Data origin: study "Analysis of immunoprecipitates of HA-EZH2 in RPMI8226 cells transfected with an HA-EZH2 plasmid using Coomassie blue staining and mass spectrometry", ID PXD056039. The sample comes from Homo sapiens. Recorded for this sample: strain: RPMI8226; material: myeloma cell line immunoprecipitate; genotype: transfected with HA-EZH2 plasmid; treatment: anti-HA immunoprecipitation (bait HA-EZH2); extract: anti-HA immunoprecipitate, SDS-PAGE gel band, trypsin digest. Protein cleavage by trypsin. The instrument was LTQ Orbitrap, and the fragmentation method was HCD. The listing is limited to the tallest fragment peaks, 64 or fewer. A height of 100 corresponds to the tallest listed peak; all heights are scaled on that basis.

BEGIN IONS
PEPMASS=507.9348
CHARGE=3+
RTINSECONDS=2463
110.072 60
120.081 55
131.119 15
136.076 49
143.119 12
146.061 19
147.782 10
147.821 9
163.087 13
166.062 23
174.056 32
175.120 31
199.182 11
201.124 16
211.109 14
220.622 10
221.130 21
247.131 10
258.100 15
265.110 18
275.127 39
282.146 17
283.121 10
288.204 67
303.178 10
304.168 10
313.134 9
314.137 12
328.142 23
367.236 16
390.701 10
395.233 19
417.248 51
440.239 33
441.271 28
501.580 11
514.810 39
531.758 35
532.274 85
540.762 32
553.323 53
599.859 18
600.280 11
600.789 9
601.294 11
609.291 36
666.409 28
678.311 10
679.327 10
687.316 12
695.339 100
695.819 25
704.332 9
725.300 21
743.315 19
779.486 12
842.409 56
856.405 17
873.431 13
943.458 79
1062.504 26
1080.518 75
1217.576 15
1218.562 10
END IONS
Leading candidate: (fo)-HFSQGSALILHQR, probability 75%
Observed mass: 1520.783 Da
Peaks accounted for: immonium H at 110.072; immonium F at 120.081; b1 at 166.062; y1 at 175.120; y3 2+ at 220.622; y2 at 303.178; b2 at 313.134; y3 at 440.239; y4 at 553.323; y5 at 666.409; b7-H2O at 725.300; b7 at 743.315; y6 at 779.486; b8 at 856.405